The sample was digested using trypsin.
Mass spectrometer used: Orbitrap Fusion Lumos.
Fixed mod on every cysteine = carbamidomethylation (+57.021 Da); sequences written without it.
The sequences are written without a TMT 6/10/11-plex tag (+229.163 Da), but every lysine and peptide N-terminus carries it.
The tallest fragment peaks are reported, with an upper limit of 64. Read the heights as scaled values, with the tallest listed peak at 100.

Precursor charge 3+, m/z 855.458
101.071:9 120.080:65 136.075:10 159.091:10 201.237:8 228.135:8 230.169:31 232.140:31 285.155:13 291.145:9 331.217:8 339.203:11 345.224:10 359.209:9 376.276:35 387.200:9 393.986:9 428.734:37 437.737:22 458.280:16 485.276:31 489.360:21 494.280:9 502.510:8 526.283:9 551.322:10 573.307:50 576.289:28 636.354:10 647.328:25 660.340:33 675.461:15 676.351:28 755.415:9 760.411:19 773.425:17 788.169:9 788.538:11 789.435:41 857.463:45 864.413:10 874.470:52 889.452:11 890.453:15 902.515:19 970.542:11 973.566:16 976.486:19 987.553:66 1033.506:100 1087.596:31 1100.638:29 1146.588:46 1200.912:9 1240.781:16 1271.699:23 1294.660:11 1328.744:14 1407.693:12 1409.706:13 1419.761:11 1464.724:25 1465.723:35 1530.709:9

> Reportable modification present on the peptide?
The answer is yes: deamidation on N3.

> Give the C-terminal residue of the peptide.
R, that is, arginine.

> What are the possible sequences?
{"EVN[Deamidated]SITIIGGGFLGSELACALGR": 0.99}

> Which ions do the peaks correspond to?
mz,ion
232.140,y2
345.224,y3
576.289,y5
647.328,y6
760.411,y7
889.452,y8
976.486,y9
1033.506,y10
1146.588,y11
1407.693,y14
1464.724,y15
359.209,b1
458.280,b2
573.307,b3
660.340,b4
773.425,b5
874.470,b6
987.553,b7
1100.638,b8
1271.699,b11
755.415,b5-H2O
331.217,a1
228.135,internal-IGG
285.155,internal-IGGG
120.080,immonium F
230.169,whole tag
1465.723,y15 13C

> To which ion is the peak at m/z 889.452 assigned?
m/z 889.452 is identified as y8, representing the last 8 residues (ELACALGR), charge 1+.

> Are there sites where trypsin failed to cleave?
The peptide contains none.

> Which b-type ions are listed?
b1, b2, b3, b4, b5, b6, b7, b8 and b11.